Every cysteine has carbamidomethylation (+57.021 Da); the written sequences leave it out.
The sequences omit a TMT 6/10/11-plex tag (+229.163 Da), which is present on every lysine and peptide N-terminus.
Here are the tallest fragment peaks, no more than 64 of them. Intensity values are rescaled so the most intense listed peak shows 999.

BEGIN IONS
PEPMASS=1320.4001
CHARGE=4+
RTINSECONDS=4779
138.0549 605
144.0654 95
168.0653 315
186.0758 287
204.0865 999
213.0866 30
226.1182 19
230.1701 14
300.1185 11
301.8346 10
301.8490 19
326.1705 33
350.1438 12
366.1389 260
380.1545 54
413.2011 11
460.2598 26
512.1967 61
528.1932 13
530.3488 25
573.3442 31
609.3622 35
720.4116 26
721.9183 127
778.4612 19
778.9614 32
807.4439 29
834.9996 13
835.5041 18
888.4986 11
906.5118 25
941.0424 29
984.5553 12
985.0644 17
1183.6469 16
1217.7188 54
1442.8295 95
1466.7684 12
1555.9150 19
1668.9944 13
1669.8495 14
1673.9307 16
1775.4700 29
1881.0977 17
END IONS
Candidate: not identified

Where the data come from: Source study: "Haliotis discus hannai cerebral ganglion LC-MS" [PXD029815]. Organism of origin: Haliotis discus hannai. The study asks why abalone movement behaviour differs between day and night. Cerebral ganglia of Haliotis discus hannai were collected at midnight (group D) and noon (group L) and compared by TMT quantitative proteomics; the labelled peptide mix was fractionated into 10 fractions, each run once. Conditions of this sample: run type: fraction series; material: cerebral ganglion; time of day: 00:00 (group D) and 12:00 (group L) mixed in TMT set. The enzyme used for digestion was trypsin. Mass spectrometer: LTQ FT. Fragmentation method: HCD.